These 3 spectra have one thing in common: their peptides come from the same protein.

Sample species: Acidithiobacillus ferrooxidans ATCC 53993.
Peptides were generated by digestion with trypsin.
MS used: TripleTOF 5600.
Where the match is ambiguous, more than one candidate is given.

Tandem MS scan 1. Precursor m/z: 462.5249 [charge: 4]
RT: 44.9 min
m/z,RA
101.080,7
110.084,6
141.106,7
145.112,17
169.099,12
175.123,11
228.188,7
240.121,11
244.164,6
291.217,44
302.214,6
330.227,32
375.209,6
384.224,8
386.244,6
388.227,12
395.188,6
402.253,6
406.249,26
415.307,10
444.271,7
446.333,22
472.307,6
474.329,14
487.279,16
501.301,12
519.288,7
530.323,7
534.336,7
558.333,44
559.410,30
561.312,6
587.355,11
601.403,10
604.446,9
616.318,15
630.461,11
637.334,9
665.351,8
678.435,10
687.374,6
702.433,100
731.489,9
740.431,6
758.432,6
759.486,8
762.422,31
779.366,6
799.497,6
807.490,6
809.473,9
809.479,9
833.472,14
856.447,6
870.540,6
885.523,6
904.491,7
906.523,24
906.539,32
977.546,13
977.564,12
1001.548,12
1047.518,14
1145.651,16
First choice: [iTRAQ4plex]-GK[iTRAQ4plex]IDPAAPMK[iTRAQ4plex]DK[iTRAQ4plex]
Certainty: secure
Next best: -
Annotated peaks: 291.217 -> y1; 388.227 -> y2-18; 406.249 -> y2; 446.333 -> a2; 474.329 -> b2; 501.301 -> int PMK[iTRAQ4plex]; 559.410 -> a3; 678.435 -> y3; 702.433 -> b4; 740.431 -> int PAAPMK[iTRAQ4plex]; 799.497 -> b5; 809.479 -> y4; 870.540 -> b6; 906.539 -> y5; 977.564 -> y6; 1145.651 -> y8

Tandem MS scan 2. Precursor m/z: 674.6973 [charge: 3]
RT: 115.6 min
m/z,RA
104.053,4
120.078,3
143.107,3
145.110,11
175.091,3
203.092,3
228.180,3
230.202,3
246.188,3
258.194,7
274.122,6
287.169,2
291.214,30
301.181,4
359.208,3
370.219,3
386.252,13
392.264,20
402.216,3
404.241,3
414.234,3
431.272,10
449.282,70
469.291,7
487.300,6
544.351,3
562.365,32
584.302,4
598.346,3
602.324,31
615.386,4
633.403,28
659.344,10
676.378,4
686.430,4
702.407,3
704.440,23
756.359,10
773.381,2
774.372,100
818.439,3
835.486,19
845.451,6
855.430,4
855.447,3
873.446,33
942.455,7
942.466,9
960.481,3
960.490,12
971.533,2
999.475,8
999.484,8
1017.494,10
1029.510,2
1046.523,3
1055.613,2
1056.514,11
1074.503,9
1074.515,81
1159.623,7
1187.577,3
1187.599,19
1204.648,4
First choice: [iTRAQ4plex]-LQTDGDVSGGIMAALGTK[iTRAQ4plex]
Certainty: secure
Next best: -
Annotated peaks: 104.053 -> imm(M); 145.110 -> whole tag; 230.202 -> a1; 258.194 -> b1; 274.122 -> int MAA; 291.214 -> y1; 386.252 -> b2; 392.264 -> y2; 431.272 -> y3-18; 449.282 -> y3; 469.291 -> b3-18; 487.300 -> b3; 544.351 -> y4-18; 562.365 -> y4; 602.324 -> b4; 615.386 -> y5-18; 633.403 -> y5; 659.344 -> b5; 686.430 -> y6-18; 704.440 -> y6; 756.359 -> b6-18; 774.372 -> b6; 835.486 -> y7; 845.451 -> a7; 855.430 -> b7-18; 873.446 -> b7; 942.466 -> b8-18; 960.481 -> b8; 999.484 -> b9-18; 1017.494 -> b9; 1046.523 -> a10; 1056.514 -> b10-18; 1074.515 -> b10; 1187.599 -> b11

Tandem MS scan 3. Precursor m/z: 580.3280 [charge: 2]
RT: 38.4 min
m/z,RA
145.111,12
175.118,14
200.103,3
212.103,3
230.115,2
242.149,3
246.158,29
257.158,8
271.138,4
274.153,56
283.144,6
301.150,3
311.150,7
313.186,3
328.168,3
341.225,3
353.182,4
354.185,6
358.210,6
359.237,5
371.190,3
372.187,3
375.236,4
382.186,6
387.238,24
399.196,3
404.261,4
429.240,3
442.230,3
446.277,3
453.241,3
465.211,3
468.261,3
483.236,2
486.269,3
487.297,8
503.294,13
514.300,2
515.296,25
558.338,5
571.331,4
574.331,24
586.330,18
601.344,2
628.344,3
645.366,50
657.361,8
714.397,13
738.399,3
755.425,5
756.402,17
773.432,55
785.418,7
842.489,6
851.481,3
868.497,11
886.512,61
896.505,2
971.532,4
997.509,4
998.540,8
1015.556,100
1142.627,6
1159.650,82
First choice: [iTRAQ4plex]-EIQAAGATVR
Certainty: secure
Next best: -
Annotated peaks: 145.111 -> whole tag; 175.118 -> y1; 200.103 -> int QA; 212.103 -> int GAT-18; 230.115 -> int GAT; 242.149 -> int IQ; 246.158 -> a1; 257.158 -> y2-17; 271.138 -> int QAA; 274.153 -> b1; 301.150 -> int AGAT; 313.186 -> int IQA; 358.210 -> y3-17; 359.237 -> a2; 375.236 -> y3; 387.238 -> b2; 429.240 -> y4-17; 446.277 -> y4; 486.269 -> y5-17; 487.297 -> a3; 503.294 -> y5; 515.296 -> b3; 558.338 -> a4; 571.331 -> parent-18(2+); 574.331 -> y6; 586.330 -> b4; 628.344 -> y7-17; 645.366 -> y7; 657.361 -> b5; 714.397 -> b6; 755.425 -> y8-18; 756.402 -> y8-17; 773.432 -> y8; 785.418 -> b7; 868.497 -> y9-18; 886.512 -> y9; 1159.650 -> parent

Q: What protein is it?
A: Fructose-1,6-bisphosphatase (glpX, A0A2W1K1G0).

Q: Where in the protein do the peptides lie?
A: GKIDPAAPMKDK (134-145), EIQAAGATVR (176-185), LQTDGDVSGGIMAALGTK (186-203).

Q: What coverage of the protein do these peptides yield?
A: The protein has 314 residues and they cover 40 of them (13%).